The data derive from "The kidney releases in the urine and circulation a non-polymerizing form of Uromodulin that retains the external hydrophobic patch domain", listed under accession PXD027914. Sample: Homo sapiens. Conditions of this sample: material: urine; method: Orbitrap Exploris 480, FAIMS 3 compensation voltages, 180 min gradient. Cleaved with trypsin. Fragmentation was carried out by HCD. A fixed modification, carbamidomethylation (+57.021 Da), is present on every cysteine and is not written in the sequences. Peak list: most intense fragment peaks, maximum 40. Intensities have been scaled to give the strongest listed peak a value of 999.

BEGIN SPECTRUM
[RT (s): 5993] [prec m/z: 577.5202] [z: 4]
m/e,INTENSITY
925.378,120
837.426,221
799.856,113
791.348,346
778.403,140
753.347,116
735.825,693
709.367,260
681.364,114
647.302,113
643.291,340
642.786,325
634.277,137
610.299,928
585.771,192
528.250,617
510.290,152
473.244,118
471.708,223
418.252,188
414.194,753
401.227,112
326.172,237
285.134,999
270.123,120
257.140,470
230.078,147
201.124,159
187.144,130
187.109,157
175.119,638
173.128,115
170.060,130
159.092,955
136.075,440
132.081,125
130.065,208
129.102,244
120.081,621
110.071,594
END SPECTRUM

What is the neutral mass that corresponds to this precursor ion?
The neutral mass is 2306.052 Da, from (m/z − 1.00728) × 4.

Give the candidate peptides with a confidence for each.
HFPLDVQWNDLDYMDSRR
Certainty: almost certain
Alternative assignments: none in contention

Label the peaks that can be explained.
175.119,y1 +R
418.252,y3 +SR
414.194,y6²⁺ +YMD
471.708,y7²⁺ +D
528.250,y8²⁺ +L
642.786,y10²⁺ +ND
735.825,y11²⁺ +W
799.856,y12²⁺ +Q
285.134,b2 +HF
610.299,b5 +PLD
709.367,b6 +V
837.426,b7 +Q
401.227,y3-NH3
925.378,y7-NH3
634.277,y10-NH3²⁺
791.348,y12-NH3²⁺
257.140,a2
230.078,internal ND
326.172,internal PLD
110.071,H immonium
120.081,F immonium
136.075,Y immonium
159.092,W immonium
643.291,y10²⁺ isotope